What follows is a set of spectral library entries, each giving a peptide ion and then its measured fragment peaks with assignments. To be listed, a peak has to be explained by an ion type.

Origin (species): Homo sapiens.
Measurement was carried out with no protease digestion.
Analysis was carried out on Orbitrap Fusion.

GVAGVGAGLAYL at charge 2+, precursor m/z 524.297
* mass_to_charge 86.096 | int 100 | annotation imm(L/I)
* mass_to_charge 129.102 | int 26 | annotation a2
* mass_to_charge 132.101 | int 66 | annotation y1
* mass_to_charge 136.075 | int 83 | annotation imm(Y)
* mass_to_charge 157.097 | int 17 | annotation b2
* mass_to_charge 157.133 | int 16 | annotation internal LA-CO
* mass_to_charge 185.128 | int 10 | annotation internal LA
* mass_to_charge 228.134 | int 30 | annotation b3
* mass_to_charge 242.150 | int 5 | annotation internal AGL
* mass_to_charge 285.156 | int 11 | annotation b4
* mass_to_charge 295.165 | int 34 | annotation y2
* mass_to_charge 356.229 | int 23 | annotation a5
* mass_to_charge 366.203 | int 6 | annotation y3
* mass_to_charge 384.224 | int 36 | annotation b5
* mass_to_charge 494.273 | int 6 | annotation b7-H2O
* mass_to_charge 536.310 | int 5 | annotation y5
* mass_to_charge 664.368 | int 79 | annotation y7
* mass_to_charge 682.389 | int 12 | annotation b9
* mass_to_charge 735.415 | int 15 | annotation b10-H2O
* mass_to_charge 753.425 | int 53 | annotation b10
* mass_to_charge 763.434 | int 6 | annotation y8
* mass_to_charge 820.457 | int 15 | annotation y9
* mass_to_charge 891.492 | int 7 | annotation y10
* mass_to_charge 898.477 | int 5 | annotation b11-H2O
* mass_to_charge 916.487 | int 51 | annotation b11
Confidence: 99%

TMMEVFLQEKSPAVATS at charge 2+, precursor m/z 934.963
* mass_to_charge 205.100 | int 3 | annotation a2
* mass_to_charge 207.098 | int 1 | annotation y2
* mass_to_charge 233.095 | int 2 | annotation b2
* mass_to_charge 339.203 | int 1 | annotation internal PAVA
* mass_to_charge 364.136 | int 1 | annotation b3
* mass_to_charge 493.179 | int 2 | annotation b4
* mass_to_charge 545.296 | int 1 | annotation y6
* mass_to_charge 592.248 | int 1 | annotation b5
* mass_to_charge 746.860 | int 1 | annotation b13 2+
* mass_to_charge 760.420 | int 1 | annotation y8
* mass_to_charge 831.915 | int 6 | annotation b15 2+
* mass_to_charge 889.466 | int 1 | annotation y9
* mass_to_charge 1017.521 | int 1 | annotation y10
* mass_to_charge 1109.495 | int 2 | annotation b9
* mass_to_charge 1130.595 | int 1 | annotation y11
* mass_to_charge 1277.668 | int 1 | annotation y12
* mass_to_charge 1324.623 | int 4 | annotation b11
* mass_to_charge 1492.719 | int 1 | annotation b13
* mass_to_charge 1591.785 | int 9 | annotation b14
* mass_to_charge 1763.871 | int 8 | annotation b16
* mass_to_charge 1868.922 | int 100 | annotation parent
Confidence: 99%

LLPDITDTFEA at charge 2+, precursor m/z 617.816
* mass_to_charge 86.095 | int 58 | annotation imm(L/I)
* mass_to_charge 102.055 | int 39 | annotation imm(E)
* mass_to_charge 120.080 | int 100 | annotation imm(F)
* mass_to_charge 199.180 | int 67 | annotation a2
* mass_to_charge 201.087 | int 67 | annotation y2-H2O
* mass_to_charge 213.087 | int 62 | annotation internal PD
* mass_to_charge 217.083 | int 13 | annotation internal TD
* mass_to_charge 219.097 | int 35 | annotation y2
* mass_to_charge 227.176 | int 30 | annotation b2
* mass_to_charge 277.118 | int 20 | annotation internal FE
* mass_to_charge 326.171 | int 38 | annotation internal LPD
* mass_to_charge 427.217 | int 18 | annotation internal PDIT
* mass_to_charge 542.248 | int 36 | annotation internal PDITD
* mass_to_charge 552.340 | int 57 | annotation b5
* mass_to_charge 582.238 | int 20 | annotation y5
* mass_to_charge 643.292 | int 23 | annotation internal PDITDT
* mass_to_charge 653.387 | int 38 | annotation b6
* mass_to_charge 683.290 | int 42 | annotation y6
* mass_to_charge 869.456 | int 29 | annotation b8
* mass_to_charge 1008.452 | int 29 | annotation y9
* mass_to_charge 1016.530 | int 68 | annotation b9
* mass_to_charge 1145.576 | int 83 | annotation b10
Confidence: 99%

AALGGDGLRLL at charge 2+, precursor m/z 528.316
* mass_to_charge 86.097 | int 91 | annotation imm(L/I)
* mass_to_charge 115.087 | int 8 | annotation a2
* mass_to_charge 132.103 | int 6 | annotation y1
* mass_to_charge 143.083 | int 11 | annotation b2
* mass_to_charge 143.119 | int 5 | annotation internal LG-CO
* mass_to_charge 157.135 | int 8 | annotation internal AL-CO
* mass_to_charge 171.114 | int 5 | annotation internal LG
* mass_to_charge 185.130 | int 4 | annotation internal AL
* mass_to_charge 242.152 | int 5 | annotation internal ALG
* mass_to_charge 245.188 | int 3 | annotation y2
* mass_to_charge 256.168 | int 4 | annotation b3
* mass_to_charge 401.291 | int 4 | annotation y3
* mass_to_charge 571.399 | int 26 | annotation y5
* mass_to_charge 686.428 | int 5 | annotation y6
* mass_to_charge 743.450 | int 25 | annotation y7
* mass_to_charge 800.468 | int 100 | annotation y8
* mass_to_charge 811.451 | int 5 | annotation b9
* mass_to_charge 913.554 | int 50 | annotation y9
* mass_to_charge 924.542 | int 14 | annotation b10
Confidence: 99%